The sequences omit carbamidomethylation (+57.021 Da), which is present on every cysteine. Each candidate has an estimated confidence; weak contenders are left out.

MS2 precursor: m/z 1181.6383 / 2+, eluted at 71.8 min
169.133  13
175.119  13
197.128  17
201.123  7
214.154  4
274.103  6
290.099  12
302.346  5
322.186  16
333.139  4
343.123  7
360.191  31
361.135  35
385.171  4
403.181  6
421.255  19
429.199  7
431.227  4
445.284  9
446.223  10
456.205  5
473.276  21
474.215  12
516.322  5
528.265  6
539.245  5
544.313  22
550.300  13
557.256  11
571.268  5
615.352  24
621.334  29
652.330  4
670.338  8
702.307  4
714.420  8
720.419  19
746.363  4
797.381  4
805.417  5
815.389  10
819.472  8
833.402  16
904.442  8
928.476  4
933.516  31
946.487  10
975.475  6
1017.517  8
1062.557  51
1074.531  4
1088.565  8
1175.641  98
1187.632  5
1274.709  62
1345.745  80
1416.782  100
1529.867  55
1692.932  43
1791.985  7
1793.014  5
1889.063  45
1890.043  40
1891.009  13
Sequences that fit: {"ISSDAPVYLAAVLENVVAEVFR": 0.99}
Modified residues: none | Chemical formula: C108H172N26O33 | Monoisotopic mass: 2361.2580 Da | Taxon: Giardia duodenalis | Stretches of unproven order: I1-S2, S3-D4
Fragment matches: y1 +R at 175.12 | y2 +F at 322.19 | y3 +V at 421.26 | y4 +E at 550.30 | y5 +A at 621.33 | y7 +VV at 819.47 | y8 +N at 933.52 | y9 +E at 1062.56 | y10 +L at 1175.64 | y11 +V at 1274.71 | y12 +A at 1345.75 | y13 +A at 1416.78 | y14 +L at 1529.87 | y15 +Y at 1692.93 | y16 +V at 1791.99 | y17 +P at 1889.06 | b2 +IS at 201.12 | b4 +SD at 403.18 | b5 +A at 474.22 | b6 +P at 571.27 | b7 +V at 670.34 | b8 +Y at 833.40 | b9 +L at 946.49 | b10 +A at 1017.52 | b11 +A at 1088.57 | b12 +V at 1187.63 | b4-18 at 385.17 | b5-18 at 456.21 | b7-18 at 652.33 | b8-18 at 815.39 | b9-18 at 928.48 | a5 at 446.22 | internal PV-28 at 169.13 | internal PV at 197.13 | internal SDA at 274.10 | internal SSD at 290.10 | internal PVY at 360.19 | internal SSDA at 361.14 | internal APVY at 431.23 | internal PVYL at 473.28 | internal PVYLA at 544.31 | internal PVYLAA at 615.35

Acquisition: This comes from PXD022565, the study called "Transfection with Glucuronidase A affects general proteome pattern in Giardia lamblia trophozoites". Sample organism: Giardia duodenalis assemblage B. Digestion protease: trypsin. Precursors were fragmented using HCD; instrument: Q Exactive HF.